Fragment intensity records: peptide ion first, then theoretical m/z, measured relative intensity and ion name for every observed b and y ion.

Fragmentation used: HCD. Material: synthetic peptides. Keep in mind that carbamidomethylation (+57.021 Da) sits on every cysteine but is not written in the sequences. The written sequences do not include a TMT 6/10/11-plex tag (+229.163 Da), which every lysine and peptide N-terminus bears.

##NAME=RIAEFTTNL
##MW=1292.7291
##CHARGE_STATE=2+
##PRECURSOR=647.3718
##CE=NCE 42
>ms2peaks
132.102, 120 <y1>; 246.145, 160 <y2>; 347.193, 20 <y3>; 350.221, 999 <b4 2+>; 386.271, 290 <b1>; 423.755, 340 <b5 2+>; 474.279, 390 <b6 2+>; 499.355, 40 <b2>; 524.803, 210 <b7 2+>; 570.393, 100 <b3>;
581.825, 150 <b8 2+>; 699.435, 470 <b4>; 846.503, 170 <b5>; 947.551, 80 <b6>; 1048.599, 40 <b7>; 1162.642, 30 <b8>

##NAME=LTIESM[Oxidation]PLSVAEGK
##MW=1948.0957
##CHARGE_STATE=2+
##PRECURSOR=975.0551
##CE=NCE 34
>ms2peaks
343.254, 759 <b1>; 376.276, 280 <y1>; 433.297, 979 <y2>; 444.302, 699 <b2>; 557.386, 500 <b3>; 562.340, 380 <y3>; 633.377, 579 <y4>; 686.429, 819 <b4>; 732.445, 240 <y5>; 773.461, 609 <b5>;
819.477, 390 <y6>; 920.496, 350 <b6>; 932.561, 80 <y7>; 1029.614, 999 <y8>; 1130.633, 60 <b8>; 1217.665, 50 <b9>; 1263.682, 60 <y10>; 1392.724, 50 <y11>; 1606.856, 30 <y13>

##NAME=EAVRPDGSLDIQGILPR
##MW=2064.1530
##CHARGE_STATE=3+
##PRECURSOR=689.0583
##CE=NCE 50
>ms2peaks
175.119, 490 <y1>; 272.172, 390 <y2>; 343.213, 70 <b4 2+>; 359.213, 450 <b1>; 385.256, 80 <y3>; 391.740, 20 <b5 2+>; 430.250, 699 <b2>; 449.253, 380 <b6 2+>; 456.269, 20 <y8 2+>; 477.764, 30 <b7 2+>;
498.340, 30 <y4>; 521.280, 90 <b8 2+>; 529.318, 330 <b3>; 555.361, 130 <y5>; 577.822, 70 <b9 2+>; 635.335, 999 <b10 2+>; 683.420, 80 <y6>; 685.419, 40 <b4>; 691.878, 50 <b11 2+>; 755.907, 30 <b12 2+>;
784.418, 30 <b13 2+>; 796.504, 280 <y7>; 897.499, 90 <b6>; 954.521, 20 <b7>; 1041.553, 60 <b8>; 1168.668, 80 <y11>; 1269.664, 160 <b10>; 1283.695, 30 <y12>; 1380.748, 30 <y13>; 1382.748, 20 <b11>

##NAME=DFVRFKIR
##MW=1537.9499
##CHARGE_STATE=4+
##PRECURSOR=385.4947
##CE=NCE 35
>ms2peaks
175.119, 410 <y1>; 288.203, 60 <y2>; 316.882, 30 <y5 3+>; 323.234, 110 <y3 2+>; 345.197, 869 <b1>; 349.904, 40 <y6 3+>; 374.221, 140 <b4 2+>; 396.768, 519 <y4 2+>; 398.927, 999 <y7 3+>; 417.925, 220 <b6 3+>;
447.755, 20 <b5 2+>; 455.620, 280 <b7 3+>; 474.819, 10 <y5 2+>; 492.266, 569 <b2>; 591.334, 90 <b3>; 626.384, 10 <b6 2+>

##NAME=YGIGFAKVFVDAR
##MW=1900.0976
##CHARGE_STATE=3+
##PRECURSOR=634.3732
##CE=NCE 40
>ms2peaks
175.119, 190 <y1>; 246.156, 999 <y2>; 361.183, 30 <y3>; 393.234, 90 <b1>; 450.255, 100 <b2>; 563.339, 70 <b3>; 598.366, 140 <b7 2+>; 607.320, 20 <y5>; 620.361, 90 <b4>; 647.900, 110 <b8 2+>;
669.890, 40 <y10 2+>; 706.388, 20 <y6>; 721.434, 70 <b9 2+>; 726.432, 10 <y11 2+>; 754.943, 30 <y12 2+>; 767.429, 50 <b5>; 770.968, 20 <b10 2+>; 828.482, 180 <b11 2+>; 838.466, 40 <b6>; 864.000, 20 <b12 2+>;
1338.773, 20 <y10>

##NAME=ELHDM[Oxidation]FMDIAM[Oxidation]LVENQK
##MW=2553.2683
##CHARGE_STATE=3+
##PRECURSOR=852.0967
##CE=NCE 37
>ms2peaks
359.213, 70 <b1>; 362.695, 190 <b4 2+>; 376.276, 340 <y1>; 436.213, 320 <b5 2+>; 472.297, 80 <b2>; 504.334, 140 <y2>; 509.747, 280 <b6 2+>; 575.267, 70 <b7 2+>; 609.356, 110 <b3>; 618.377, 230 <y3>;
632.781, 999 <b8 2+>; 689.323, 210 <b9 2+>; 724.383, 110 <b4>; 724.841, 280 <b10 2+>; 747.420, 340 <y4>; 798.359, 50 <b11 2+>; 846.488, 220 <y5>; 959.572, 80 <y6>